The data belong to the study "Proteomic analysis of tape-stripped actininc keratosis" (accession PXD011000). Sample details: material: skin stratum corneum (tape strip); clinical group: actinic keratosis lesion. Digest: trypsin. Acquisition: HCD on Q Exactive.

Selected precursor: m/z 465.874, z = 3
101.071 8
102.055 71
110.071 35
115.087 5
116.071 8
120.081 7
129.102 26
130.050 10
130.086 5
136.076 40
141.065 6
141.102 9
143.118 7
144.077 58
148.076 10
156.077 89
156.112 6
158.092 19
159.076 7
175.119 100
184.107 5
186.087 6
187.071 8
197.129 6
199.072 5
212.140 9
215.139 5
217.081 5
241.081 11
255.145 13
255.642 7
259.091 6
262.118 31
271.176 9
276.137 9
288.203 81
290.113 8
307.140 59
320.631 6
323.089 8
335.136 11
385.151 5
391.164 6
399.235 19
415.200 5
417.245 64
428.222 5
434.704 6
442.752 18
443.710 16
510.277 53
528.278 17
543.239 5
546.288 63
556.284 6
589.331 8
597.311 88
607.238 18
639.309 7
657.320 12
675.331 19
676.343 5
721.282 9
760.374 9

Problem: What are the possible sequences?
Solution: {"M(ox)KDTDNEEEIR": 0.99}

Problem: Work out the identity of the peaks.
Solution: 102.06 immonium E | 158.09 y1-NH3 | 175.12 y1 | 212.14 b2-CH4SO | 271.18 y2-NH3 | 276.14 b2 | 288.20 y2 | 391.16 b3 | 399.24 y3-H2O | 417.25 y3 | 528.28 y4-H2O | 543.24 b5-CH4SO | 546.29 y4 | 607.24 b5 | 657.32 y5-H2O | 675.33 y5 | 721.28 b6

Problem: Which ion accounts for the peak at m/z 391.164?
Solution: It is b3 at m/z 391.164: the first 3 residues (MKD), charge 1+.

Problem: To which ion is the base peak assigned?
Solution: m/z: 175.119 | Ion: y1 | Description: the last residue (R), charge 1+

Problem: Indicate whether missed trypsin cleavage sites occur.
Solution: 1: after K2.

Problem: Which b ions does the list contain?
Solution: b2, b3, b5 and b6.